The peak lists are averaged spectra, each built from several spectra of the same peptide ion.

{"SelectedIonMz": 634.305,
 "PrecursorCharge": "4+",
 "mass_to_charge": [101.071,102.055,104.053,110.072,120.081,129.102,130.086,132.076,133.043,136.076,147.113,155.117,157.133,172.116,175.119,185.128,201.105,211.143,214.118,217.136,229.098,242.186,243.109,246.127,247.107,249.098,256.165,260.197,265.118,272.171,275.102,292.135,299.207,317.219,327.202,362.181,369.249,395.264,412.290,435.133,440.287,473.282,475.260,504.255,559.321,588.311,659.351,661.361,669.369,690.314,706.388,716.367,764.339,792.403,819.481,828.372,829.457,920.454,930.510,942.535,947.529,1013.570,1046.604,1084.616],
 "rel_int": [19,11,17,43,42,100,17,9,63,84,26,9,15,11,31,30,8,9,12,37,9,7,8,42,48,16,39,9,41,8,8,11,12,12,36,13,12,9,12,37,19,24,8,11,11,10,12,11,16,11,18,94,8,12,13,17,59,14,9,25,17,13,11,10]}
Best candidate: EYC[+57.0215]IKPMN[+0.9840]C[+57.0215]PGHVQIFNQGLK
Certainty: fairly high, 90%
Close rivals: none found
Molecular formula: C111H172N30O32S3; Explained intensity: 46%; Backbone bonds with an ion: 9 of 20; Organism: Escherichia coli; Residues whose order the peaks leave open: E1-C9, P10-H12, N17-Q18
Peak assignments: 129.102 -> y_1-H2O, 136.076 -> Y immonium, 133.043 -> C(cam) immonium, 110.072 -> H immonium, 120.081 -> F immonium, 265.118 -> a_2, 435.133 -> b_3-H2O, 147.113 -> y_1, 101.071 -> Q immonium, 706.388 -> y_6, 104.053 -> M immonium, 130.086 -> y_1-NH3, 947.529 -> y_8, 669.369 -> y_12++, 819.481 -> y_7, 317.219 -> y_3, 299.207 -> y_3-H2O, 559.321 -> y_5, 102.055 -> a_1, 1046.604 -> y_9, 292.135 -> int. PGH, 930.510 -> y_8-NH3, 260.197 -> y_2, 275.102 -> b_2-H2O, 242.186 -> y_2-H2O

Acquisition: Species: Escherichia coli. Precursor fragmentation: HCD.